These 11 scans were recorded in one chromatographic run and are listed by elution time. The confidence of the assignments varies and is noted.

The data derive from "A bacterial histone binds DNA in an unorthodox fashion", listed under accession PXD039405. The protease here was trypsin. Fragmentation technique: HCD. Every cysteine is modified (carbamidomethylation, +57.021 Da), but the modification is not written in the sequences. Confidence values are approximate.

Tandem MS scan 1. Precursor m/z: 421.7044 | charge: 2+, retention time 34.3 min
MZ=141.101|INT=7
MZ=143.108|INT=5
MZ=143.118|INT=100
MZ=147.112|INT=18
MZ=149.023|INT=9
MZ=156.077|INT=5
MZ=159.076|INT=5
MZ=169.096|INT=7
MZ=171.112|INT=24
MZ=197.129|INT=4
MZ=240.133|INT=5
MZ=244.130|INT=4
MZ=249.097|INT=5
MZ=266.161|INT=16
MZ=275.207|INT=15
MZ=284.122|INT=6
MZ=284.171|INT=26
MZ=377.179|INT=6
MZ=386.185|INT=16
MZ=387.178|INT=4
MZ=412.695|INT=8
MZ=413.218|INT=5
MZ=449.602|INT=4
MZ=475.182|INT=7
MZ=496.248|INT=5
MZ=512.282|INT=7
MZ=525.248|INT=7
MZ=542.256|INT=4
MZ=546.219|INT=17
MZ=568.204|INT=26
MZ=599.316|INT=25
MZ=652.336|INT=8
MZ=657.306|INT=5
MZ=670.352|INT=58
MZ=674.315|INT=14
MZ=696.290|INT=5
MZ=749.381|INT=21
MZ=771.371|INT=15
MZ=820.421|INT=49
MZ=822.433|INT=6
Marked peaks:
y1+ +K: 147.11
y2+ +K: 275.21
y5+ +DFD[Cation:Na]: 674.32
y6+ +P: 771.37
y6++: 386.19
b2+ +AP: 169.10
b3+ +D: 284.12
b5+ +FD[Cation:Na]: 568.20
b6+ +K: 696.29
y4-NH3+: 542.26
y6-H2O++: 377.18
a2+: 141.10
prec-H2O++: 412.70
First choice: APDFDKK with a sodium ion in place of a proton (+21.982 Da); the site is not settled
Chance of being right: 90%
Protein match: Uncharacterized protein (B9G79_09235, A0A1Z3N8D3)

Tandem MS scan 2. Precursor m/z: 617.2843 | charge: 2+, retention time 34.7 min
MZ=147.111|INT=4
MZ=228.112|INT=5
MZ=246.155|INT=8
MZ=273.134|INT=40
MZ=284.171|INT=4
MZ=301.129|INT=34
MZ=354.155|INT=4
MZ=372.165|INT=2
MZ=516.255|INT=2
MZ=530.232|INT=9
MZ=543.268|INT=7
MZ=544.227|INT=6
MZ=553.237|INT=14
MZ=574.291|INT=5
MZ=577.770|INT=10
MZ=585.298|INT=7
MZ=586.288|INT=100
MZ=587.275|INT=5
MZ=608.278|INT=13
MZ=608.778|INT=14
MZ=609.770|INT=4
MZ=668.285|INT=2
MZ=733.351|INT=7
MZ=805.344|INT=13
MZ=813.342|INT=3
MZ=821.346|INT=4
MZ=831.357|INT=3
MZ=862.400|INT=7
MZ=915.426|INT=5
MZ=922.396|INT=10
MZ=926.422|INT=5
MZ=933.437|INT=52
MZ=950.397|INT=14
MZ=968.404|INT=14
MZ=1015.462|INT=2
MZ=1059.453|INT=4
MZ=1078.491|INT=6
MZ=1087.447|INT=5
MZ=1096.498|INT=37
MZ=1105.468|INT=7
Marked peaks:
y1+ +K: 147.11
y2+ +H: 284.17
y7+: 862.40
y8+ +A: 933.44
y9+ +Y: 1096.50
b2+ +HY: 301.13
b3+ +A: 372.17
b6++ +E[Cation:Na]AL: 354.16
b7+ +N: 821.35
b8+ +E: 950.40
b9+ +H: 1087.45
b9++: 544.23
y8-H2O+: 915.43
y9-H2O+: 1078.49
a2+: 273.13
a8+: 922.40
a9+: 1059.45
prec-H2O++: 608.28
prec-NH3++: 608.78
First choice: HYAEALNEHK and a sodium ion in place of a proton (+21.982 Da), position not fixed by the fragments
Chance of being right: 90%
Protein match: Trigger factor (tig, Q6MH01)

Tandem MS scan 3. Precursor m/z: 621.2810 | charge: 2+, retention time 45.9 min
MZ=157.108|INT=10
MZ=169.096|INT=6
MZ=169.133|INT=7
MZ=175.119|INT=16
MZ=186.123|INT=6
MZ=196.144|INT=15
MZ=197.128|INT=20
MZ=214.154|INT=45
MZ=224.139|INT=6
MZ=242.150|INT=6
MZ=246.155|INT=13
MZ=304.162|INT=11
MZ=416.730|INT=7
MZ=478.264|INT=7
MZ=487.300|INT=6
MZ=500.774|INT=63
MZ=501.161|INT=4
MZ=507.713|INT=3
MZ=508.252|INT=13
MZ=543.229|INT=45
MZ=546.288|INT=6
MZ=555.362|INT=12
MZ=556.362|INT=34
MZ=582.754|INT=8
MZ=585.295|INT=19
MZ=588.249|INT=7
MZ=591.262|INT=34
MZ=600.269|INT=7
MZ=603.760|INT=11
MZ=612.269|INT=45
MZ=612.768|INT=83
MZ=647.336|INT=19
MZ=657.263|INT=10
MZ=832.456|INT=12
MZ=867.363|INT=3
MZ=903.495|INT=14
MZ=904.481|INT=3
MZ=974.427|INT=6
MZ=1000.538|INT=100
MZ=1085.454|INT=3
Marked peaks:
y1+ +R: 175.12
y2+ +A: 246.16
y5+ +ME[Cation:Na]E: 657.26
y9+: 1085.45
y9++: 543.23
b5+: 585.30
b7+ +ME[Cation:Na]: 867.36
y1-H2O+: 157.11
prec-H2O++: 612.27
prec-NH3++: 612.77
First choice: RIEADMEEAR and a sodium ion in place of a proton (+21.982 Da), position not fixed by the fragments
Chance of being right: 90%

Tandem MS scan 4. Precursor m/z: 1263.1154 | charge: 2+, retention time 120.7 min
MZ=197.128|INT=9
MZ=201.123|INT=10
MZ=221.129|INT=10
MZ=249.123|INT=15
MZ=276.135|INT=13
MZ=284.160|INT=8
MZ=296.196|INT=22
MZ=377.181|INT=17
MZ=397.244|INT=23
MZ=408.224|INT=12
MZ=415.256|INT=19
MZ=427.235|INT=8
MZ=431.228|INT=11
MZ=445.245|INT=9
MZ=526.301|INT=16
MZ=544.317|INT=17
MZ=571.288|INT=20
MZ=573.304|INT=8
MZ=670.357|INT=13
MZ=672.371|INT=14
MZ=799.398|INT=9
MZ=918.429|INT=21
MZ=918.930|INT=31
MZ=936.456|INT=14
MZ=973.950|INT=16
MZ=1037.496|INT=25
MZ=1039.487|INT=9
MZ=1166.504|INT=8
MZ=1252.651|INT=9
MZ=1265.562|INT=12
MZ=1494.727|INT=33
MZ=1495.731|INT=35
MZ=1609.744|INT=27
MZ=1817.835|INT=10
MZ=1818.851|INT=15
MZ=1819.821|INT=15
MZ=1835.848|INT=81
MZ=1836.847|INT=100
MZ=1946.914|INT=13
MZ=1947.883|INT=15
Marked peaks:
y3+ +NFK: 408.22
y4+ +Y: 571.29
y5+ +V: 670.36
y6+ +E: 799.40
y7+ +H: 936.46
y8+ +T: 1037.50
y13+: 1494.73
y14+ +N[Deamidated]: 1609.74
y16+ +PE: 1835.85
y16++: 918.43
b4+: 415.26
y16-H2O+: 1817.84
y17-NH3++: 973.95
b2-H2O+: 197.13
b3-H2O+: 296.20
b4-H2O+: 397.24
b5-H2O+: 544.32
b6-H2O+: 672.37
int. TV: 201.12
int. TF-CO: 221.13
int. TF: 249.12
int. FQ: 276.14
int. TFQ: 377.18
y16++ M+1: 918.93
y13+ M+1: 1495.73
y16-H2O+ M+1: 1818.85
y16+ M+1: 1836.85
First choice: LTVTFQPEN[Deamidated]GGETITHEVYNFK
Chance of being right: 90%
Mods: deamidation on N9 | Monoisotopic mass: 2524.2122 Da | Intensity explained: 82%

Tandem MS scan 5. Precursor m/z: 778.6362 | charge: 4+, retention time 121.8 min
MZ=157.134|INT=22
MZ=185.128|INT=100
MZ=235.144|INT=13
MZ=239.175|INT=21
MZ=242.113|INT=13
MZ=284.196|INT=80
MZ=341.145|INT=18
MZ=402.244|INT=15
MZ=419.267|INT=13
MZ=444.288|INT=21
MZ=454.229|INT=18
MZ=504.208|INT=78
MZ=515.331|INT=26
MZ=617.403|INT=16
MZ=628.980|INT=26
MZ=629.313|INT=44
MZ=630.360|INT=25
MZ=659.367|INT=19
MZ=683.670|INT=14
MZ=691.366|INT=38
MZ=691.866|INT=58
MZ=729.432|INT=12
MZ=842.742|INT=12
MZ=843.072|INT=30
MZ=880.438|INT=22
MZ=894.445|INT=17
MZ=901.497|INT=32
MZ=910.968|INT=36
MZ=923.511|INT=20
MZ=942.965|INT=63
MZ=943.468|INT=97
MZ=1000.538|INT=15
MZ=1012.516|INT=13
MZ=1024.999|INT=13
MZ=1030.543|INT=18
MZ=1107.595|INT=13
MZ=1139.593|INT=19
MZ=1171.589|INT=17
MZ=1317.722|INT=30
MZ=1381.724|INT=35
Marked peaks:
y8+: 943.47
y10+ +PV: 1139.59
y18+++: 629.31
y24+++: 842.74
y25+++ +L: 880.44
b19++: 942.97
b19+++: 628.98
b4-H2O+: 341.15
b5-H2O+: 454.23
int. GSP: 242.11
int. ILG: 284.20
y24+++ M+1: 843.07
First choice: AGETILGMDLSHGGHLTHGSPVNFSGMLFK selected as M+1
Chance of being right: 60%

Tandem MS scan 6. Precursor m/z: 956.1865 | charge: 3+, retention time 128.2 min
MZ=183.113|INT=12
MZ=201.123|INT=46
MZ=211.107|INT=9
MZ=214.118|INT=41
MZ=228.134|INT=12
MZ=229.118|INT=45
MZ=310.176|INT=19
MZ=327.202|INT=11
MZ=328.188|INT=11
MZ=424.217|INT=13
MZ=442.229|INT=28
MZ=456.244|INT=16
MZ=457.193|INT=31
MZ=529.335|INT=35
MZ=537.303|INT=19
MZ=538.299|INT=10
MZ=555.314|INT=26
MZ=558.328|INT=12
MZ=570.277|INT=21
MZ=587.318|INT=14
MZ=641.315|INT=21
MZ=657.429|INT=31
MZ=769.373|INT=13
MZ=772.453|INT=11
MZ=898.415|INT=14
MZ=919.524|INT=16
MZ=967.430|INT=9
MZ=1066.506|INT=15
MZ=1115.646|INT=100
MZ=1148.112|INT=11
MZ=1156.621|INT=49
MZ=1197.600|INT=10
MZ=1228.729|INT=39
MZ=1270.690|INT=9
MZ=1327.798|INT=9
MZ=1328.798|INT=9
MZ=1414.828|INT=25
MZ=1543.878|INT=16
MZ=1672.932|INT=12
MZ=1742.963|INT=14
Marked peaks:
y5+: 529.34
y6+ +K: 657.43
y7+ +D: 772.45
y8+ +F: 919.52
y10+ +PV: 1115.65
y10++: 558.33
y11+ +L: 1228.73
y12+ +V: 1327.80
y13+ +S: 1414.83
y14+ +E: 1543.88
y16+ +AQ: 1742.96
y21++: 1156.62
b2+ +EV: 229.12
b3+ +V: 328.19
b4+ +N: 442.23
b5+ +L: 555.31
y21-NH3++: 1148.11
b2-H2O+: 211.11
b3-H2O+: 310.18
b4-H2O+: 424.22
b5-H2O+: 537.30
a2+: 201.12
int. VN: 214.12
int. NL: 228.13
int. VNL: 327.20
int. PTEE: 457.19
int. PTEEL: 570.28
int. PVFDK: 587.32
int. PTEELA: 641.32
y12+ M+1: 1328.80
First choice: EVVNLPTEELAQESVLPVFDKPVSVK
Chance of being right: 99%
Mods: none | Monoisotopic mass: 2865.5375 Da | Intensity explained: 86% | Protein match: Outer membrane beta-barrel domain-containing protein (B9G79_14360, A0A1Z3NB15)

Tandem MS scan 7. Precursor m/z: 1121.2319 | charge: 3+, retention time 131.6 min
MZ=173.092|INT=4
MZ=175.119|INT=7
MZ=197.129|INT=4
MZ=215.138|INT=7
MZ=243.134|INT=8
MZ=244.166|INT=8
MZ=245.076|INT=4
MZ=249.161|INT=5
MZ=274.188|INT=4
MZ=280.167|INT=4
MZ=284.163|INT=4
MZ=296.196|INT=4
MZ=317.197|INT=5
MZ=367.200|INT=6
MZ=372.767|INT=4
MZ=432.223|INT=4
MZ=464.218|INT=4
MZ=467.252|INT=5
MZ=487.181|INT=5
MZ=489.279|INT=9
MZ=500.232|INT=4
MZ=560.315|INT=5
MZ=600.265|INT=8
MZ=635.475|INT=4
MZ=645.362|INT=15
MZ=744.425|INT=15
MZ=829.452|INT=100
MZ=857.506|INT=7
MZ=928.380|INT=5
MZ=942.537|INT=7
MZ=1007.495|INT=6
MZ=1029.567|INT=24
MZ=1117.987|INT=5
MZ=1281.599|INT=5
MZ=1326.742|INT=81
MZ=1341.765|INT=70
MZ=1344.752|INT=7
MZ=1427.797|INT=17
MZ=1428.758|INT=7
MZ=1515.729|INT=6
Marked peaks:
y1+ +R: 175.12
y4+ +SLN: 489.28
y5+ +A: 560.32
y8+ +PAT: 829.45
y9+ +I: 942.54
y10+ +S: 1029.57
y13+ +PSL: 1326.74
y14+ +T: 1427.80
b2+ +DE: 245.08
b5+ +AGN: 487.18
b6+ +I: 600.27
y28-H2O++: 1428.76
int. AT: 173.09
int. IT-H2O: 197.13
int. IT: 215.14
First choice: DEAGNISSSNQITVTLDSTTPSLSIPATASLNR selected as M+1
Chance of being right: 90%
Mods: none | Monoisotopic mass: 3359.6692 Da | Intensity explained: 57% | Protein match: Putative hemagglutinin/hemolysin-related protein (Bd0688, Q6MQ00)

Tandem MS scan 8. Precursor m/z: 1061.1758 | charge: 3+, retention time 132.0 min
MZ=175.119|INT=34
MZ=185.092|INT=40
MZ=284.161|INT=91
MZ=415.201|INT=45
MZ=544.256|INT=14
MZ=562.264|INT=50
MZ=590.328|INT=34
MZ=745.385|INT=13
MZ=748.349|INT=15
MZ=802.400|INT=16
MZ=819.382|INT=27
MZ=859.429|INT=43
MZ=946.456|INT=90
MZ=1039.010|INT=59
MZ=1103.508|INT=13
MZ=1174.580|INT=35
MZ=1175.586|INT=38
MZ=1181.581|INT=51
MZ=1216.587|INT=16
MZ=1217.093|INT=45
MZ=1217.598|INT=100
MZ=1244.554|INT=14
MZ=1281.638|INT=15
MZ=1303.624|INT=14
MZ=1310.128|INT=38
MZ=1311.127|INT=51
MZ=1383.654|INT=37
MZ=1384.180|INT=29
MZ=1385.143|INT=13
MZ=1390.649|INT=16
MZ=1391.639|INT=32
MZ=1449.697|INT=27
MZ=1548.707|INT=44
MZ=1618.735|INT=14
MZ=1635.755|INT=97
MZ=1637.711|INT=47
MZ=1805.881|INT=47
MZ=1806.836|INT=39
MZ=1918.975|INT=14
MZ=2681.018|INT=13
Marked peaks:
y1+ +R: 175.12
y5+: 590.33
y7+ +PD: 802.40
y8+ +G: 859.43
y9+ +S: 946.46
y11+ +LD: 1174.58
y12+ +E: 1303.62
y13+ +S: 1390.65
y15+ +GT: 1548.71
y16+ +S: 1635.76
y18+ +GI: 1805.88
y21++ +GTL: 1039.01
y24++ +GLD: 1181.58
y25++ +A: 1217.09
y26++ +W: 1310.13
y27++ +F: 1383.65
b2+ +SP: 185.09
b3+ +V: 284.16
b4+ +M: 415.20
b5+ +F: 562.26
b6+ +W: 748.35
b7+ +A: 819.38
y16-NH3+: 1618.74
b5-H2O+: 544.26
b12-H2O+: 1244.55
y11+ M+1: 1175.59
y25++ M+1: 1217.60
First choice: SPVMFWAGLDGTLGISGTSELDSGPDESAKR selected as M+1
Chance of being right: 99%
Mods: none | Monoisotopic mass: 3179.5081 Da | Intensity explained: 78% | Protein match: Uncharacterized protein (Bd2754, Q6MJM0)

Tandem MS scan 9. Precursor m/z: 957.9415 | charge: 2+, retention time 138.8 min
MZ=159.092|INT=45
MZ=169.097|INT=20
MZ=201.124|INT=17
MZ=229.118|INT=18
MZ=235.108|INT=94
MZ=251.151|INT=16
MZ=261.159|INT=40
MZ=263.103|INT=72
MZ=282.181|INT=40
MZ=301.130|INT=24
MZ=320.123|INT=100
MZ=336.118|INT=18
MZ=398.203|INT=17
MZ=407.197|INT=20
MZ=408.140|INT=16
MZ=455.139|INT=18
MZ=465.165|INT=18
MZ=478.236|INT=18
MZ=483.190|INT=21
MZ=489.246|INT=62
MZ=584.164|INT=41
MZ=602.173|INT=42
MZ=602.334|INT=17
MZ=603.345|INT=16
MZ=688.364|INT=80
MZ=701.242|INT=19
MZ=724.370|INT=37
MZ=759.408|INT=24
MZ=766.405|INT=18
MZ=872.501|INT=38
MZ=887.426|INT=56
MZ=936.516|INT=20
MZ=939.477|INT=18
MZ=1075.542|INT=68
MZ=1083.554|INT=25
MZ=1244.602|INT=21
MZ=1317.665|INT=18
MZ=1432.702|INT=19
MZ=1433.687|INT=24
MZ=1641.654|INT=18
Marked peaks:
y4+: 489.25
y5+ +L: 602.33
y10+: 1075.54
y12+ +EI: 1317.67
y13+ +D: 1432.70
b2+ +DF: 263.10
b3+ +G: 320.12
b4+ +Y: 483.19
a2+: 235.11
int. GYD: 336.12
int. YDE: 408.14
int. GYDE: 465.17
First choice: DFGYDEISATDVLHYVA
Chance of being right: 90%
Mods: none | Monoisotopic mass: 1913.8683 Da | Intensity explained: 40%

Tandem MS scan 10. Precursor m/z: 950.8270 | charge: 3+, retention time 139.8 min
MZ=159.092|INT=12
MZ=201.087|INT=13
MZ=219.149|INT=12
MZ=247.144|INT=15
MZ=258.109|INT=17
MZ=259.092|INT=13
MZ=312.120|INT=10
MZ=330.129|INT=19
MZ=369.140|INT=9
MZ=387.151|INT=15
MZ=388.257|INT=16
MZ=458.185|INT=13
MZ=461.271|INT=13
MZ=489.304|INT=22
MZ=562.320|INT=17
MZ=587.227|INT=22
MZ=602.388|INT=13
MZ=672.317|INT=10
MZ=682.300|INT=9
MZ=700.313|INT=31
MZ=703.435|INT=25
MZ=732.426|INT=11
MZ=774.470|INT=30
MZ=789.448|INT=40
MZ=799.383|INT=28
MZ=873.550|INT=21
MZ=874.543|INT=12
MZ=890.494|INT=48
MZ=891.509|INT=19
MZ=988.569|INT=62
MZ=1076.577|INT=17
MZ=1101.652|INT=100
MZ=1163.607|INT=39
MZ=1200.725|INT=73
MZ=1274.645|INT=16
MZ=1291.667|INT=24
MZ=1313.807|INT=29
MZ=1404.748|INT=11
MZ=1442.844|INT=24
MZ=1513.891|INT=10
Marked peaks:
y5+: 461.27
y6+ +T: 562.32
y8+ +GL: 732.43
y9+ +G: 789.45
y10+ +T: 890.49
y11+ +W: 1076.58
y12+ +S: 1163.61
y13+ +Q: 1291.67
y14+ +L: 1404.75
b2+ +VF: 247.14
y13-NH3+: 1274.65
a2+: 219.15
imm(W): 159.09
First choice: VFATDAGTAGVDLNLLQSWTGGLTGSGIK selected as M+1
Chance of being right: 85%
Mods: none | Monoisotopic mass: 2848.4607 Da | Intensity explained: 29% | Protein match: Putative extracellular serine protease (Bd0376, Q6MQT4)

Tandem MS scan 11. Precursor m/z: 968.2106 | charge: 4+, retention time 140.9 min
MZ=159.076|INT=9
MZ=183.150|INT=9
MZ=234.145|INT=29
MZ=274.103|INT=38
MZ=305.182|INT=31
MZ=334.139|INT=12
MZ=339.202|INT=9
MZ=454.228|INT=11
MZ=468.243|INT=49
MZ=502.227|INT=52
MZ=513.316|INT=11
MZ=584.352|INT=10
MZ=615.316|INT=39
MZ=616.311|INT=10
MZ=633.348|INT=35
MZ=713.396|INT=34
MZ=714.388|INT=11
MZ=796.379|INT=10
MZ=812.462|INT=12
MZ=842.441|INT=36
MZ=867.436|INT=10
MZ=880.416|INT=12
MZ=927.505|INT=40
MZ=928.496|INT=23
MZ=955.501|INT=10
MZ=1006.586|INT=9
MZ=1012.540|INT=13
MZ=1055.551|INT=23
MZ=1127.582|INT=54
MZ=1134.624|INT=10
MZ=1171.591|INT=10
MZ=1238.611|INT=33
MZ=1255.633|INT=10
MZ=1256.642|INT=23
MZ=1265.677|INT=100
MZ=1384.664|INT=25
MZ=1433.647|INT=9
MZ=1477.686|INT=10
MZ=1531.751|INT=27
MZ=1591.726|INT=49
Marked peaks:
y2+ +SK: 234.15
y3+ +A: 305.18
y4+ +Y: 468.24
y5+ +F: 615.32
y7+ +NL: 842.44
y9+ +GL: 1012.54
y10+ +N[Deamidated]: 1127.58
y11+ +Q: 1255.63
y12+ +E: 1384.66
y13+ +F: 1531.75
b2+ +SA: 159.08
b3+ +D: 274.10
b14+: 1477.69
b15+ +N: 1591.73
b15++: 796.38
b17++ +PA: 880.42
y11-NH3+: 1238.61
int. ADF: 334.14
int. PAFAD: 502.23
y11+ M+1: 1256.64
First choice: SADFSEAVQTVRDANPAFADLMFEQN[Deamidated]GLNLFYASK selected as M+2
Chance of being right: 90%
Mods: deamidation on N26 | Monoisotopic mass: 3866.8098 Da | Intensity explained: 59% | Protein match: Major outer membrane protein (Bd0427, Q6MQN4)